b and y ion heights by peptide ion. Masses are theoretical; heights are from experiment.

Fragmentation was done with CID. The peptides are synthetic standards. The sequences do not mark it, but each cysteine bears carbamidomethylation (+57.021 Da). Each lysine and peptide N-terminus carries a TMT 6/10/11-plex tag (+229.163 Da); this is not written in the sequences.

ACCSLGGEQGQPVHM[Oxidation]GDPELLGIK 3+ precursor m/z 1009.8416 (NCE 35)
376.276 17 y1
546.381 17 y3
621.269 3 b3
659.465 13 y4
708.301 7 b4
727.897 27 y11++
772.549 17 y5
821.385 13 b5
825.958 30 y13++
855.898 43 b14++
878.406 10 b6
918.498 3 y15++
929.416 20 b15++
935.428 10 b7
957.927 7 b16++
982.527 20 y16++
998.645 100 y7
1015.440 10 b17++
1047.049 3 y17++
1064.470 17 b8
1104.070 3 y19++
1113.672 3 y8
1128.488 10 b19++
1160.612 3 y20++
1170.693 20 y9
1185.030 10 b20++
1192.529 10 b9
1204.128 3 y21++
1241.572 13 b21++
1249.550 10 b10
1270.083 7 b22++
1317.729 13 y10
1326.625 13 b23++
1364.159 3 y23++
1377.609 60 b11
1454.787 7 y11
1573.730 20 b13

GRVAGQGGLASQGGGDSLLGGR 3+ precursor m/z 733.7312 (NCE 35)
287.192 4 b1
289.162 5 y3
301.685 3 y6++
335.714 3 b5++
359.198 3 y7++
387.709 3 y8++
399.743 3 b6++
402.246 8 y4
428.254 4 b7++
443.293 7 b2
456.764 17 b8++
513.306 37 b9++
515.330 7 y5
542.361 4 b3
548.825 54 b10++
552.276 3 y12++
587.794 8 y13++
592.341 34 b11++
602.362 78 y6
613.398 7 b4
644.336 5 y14++
656.370 50 b12++
670.420 9 b5
672.847 5 y15++
684.881 22 b13++
701.358 61 y16++
713.392 41 b14++
717.389 59 y7
741.902 9 b15++
765.387 3 y17++
774.410 9 y8
793.898 4 y18++
798.478 9 b6
799.416 100 b16++
829.416 5 y19++
831.432 18 y9
842.932 20 b17++
855.500 4 b7
878.950 3 y20++
888.453 67 y10
899.474 18 b18++
912.521 11 b8
956.016 21 b19++
957.001 17 y21++
984.527 16 b20++
1013.037 26 b21++
1016.512 11 y11
1025.605 13 b9
1096.642 11 b10
1103.544 22 y12
1174.581 13 y13
1183.674 4 b11
1287.665 1 y14
1311.733 4 b12

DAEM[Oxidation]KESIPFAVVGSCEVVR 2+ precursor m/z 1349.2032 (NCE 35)
806.383 18 y7
905.451 12 y8
1004.519 12 y9
1075.556 6 y10
1077.068 6 y17++
1177.108 41 y19++
1178.613 6 b6
1265.645 6 b7
1319.678 100 y12
1378.729 12 b8
1432.762 6 y13
1519.794 24 y14
1648.836 6 y15

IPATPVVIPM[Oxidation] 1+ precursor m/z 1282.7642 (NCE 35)
511.344 3 b3
612.392 17 b4
671.380 2 y6
808.513 16 b6
907.581 52 b7
940.517 14 y9
1020.665 100 b8
1117.718 3 b9

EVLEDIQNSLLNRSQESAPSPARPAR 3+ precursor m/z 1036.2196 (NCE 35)
359.213 3 b1
458.281 3 b2
505.281 2 y10++
571.365 3 b3
677.347 2 y13++
700.408 5 b4
812.419 2 y15++
815.435 20 b5
851.485 1 y8
877.486 3 b13++
921.002 1 b14++
922.522 4 y9
928.519 4 b6
969.019 5 y18++
985.031 100 b15++
1009.554 9 y10
1026.041 3 y19++
1049.552 5 b16++
1056.578 2 b7
1090.070 2 y20++
1093.068 3 b17++
1128.587 4 b18++
1138.596 5 y11
1146.612 23 y21++
1170.620 2 b8
1177.114 1 b19++
1204.125 5 y22++
1220.630 2 b20++
1257.652 1 b9
1268.647 1 y23++
1269.156 2 b21++
1304.674 1 b22++
1325.189 4 y24++
1353.687 2 y13
1370.736 1 b10
1374.723 7 y25++
1382.725 4 b23++
1431.251 1 b24++
1466.770 9 b25++
1483.821 1 b11
1597.864 1 b12